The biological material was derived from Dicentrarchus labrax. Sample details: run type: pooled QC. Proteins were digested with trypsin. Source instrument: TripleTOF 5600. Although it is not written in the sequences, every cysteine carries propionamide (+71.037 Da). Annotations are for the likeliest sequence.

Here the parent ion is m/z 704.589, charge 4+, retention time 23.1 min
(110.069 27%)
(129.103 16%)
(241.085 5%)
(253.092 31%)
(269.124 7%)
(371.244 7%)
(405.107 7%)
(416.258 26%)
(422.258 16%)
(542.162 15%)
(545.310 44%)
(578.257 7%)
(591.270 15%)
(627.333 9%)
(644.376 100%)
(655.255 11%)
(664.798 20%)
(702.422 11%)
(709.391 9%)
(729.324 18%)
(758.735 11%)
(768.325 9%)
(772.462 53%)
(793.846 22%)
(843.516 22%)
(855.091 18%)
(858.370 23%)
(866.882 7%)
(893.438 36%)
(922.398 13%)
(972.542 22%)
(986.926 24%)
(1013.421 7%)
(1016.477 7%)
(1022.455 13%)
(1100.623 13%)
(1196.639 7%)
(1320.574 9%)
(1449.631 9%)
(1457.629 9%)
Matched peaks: 110.07 -> Imm-H, 253.09 -> b2, 405.11 -> int. DCD, 416.26 -> y3, 422.26 -> y7++, 542.16 -> b4, 545.31 -> y4, 591.27 -> b9++, 644.38 -> y5, 655.26 -> b5, 664.80 -> b10++, 729.32 -> b11++, 758.74 -> y18+++, 768.33 -> b6, 772.46 -> y6, 793.85 -> b12++, 843.52 -> y7, 855.09 -> y20+++, 858.37 -> b13++, 893.44 -> y21+++, 922.40 -> b14++, 972.54 -> y8, 986.93 -> b15++, 1013.42 -> b16-H2O++, 1022.46 -> b16++, 1100.62 -> y9, 1457.63 -> b11
Possible sequences:
1. HDCDLLREQFEEEQEAKVELQR [almost certain, 99%]
Modified residues: only the fixed ones; Matched intensity: 85%; Bonds covered: 16 of 21; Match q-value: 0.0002; Precursor neutral mass: 2814.327 Da; Residues the ladder does not order: C3-D4, R7-Q9, L20-R22